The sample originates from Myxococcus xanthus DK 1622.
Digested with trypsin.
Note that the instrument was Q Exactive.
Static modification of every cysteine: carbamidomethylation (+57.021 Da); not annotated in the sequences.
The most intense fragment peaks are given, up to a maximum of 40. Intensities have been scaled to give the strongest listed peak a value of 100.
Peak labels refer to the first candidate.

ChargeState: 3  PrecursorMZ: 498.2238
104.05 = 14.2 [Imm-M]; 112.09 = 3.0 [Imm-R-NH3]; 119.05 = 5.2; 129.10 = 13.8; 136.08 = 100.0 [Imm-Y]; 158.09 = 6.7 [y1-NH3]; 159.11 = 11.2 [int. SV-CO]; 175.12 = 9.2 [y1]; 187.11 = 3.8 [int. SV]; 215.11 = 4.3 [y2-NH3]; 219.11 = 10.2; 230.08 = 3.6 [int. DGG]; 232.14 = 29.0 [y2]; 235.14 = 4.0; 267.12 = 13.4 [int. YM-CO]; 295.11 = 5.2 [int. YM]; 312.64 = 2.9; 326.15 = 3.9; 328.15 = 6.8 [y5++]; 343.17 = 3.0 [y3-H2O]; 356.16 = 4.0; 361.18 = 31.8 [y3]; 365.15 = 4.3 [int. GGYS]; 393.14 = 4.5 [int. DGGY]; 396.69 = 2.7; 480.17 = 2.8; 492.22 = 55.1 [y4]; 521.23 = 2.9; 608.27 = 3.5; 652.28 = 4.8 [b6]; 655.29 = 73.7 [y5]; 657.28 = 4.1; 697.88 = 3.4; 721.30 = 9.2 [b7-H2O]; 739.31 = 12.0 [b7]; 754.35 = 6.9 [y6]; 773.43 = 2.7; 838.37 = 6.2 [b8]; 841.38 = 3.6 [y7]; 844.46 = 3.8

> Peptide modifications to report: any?
None to report.

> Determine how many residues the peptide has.
13 amino acid residues.

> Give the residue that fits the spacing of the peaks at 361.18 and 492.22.
The spacing comes out at 131.04. That corresponds to methionine (M), residue mass 131.04.

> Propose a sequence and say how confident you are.
MKDGGYSVYMEGR [98%]

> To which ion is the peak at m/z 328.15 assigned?
At m/z 328.15 the ion is y5++, which denotes the last 5 residues (YMEGR), charge 2+.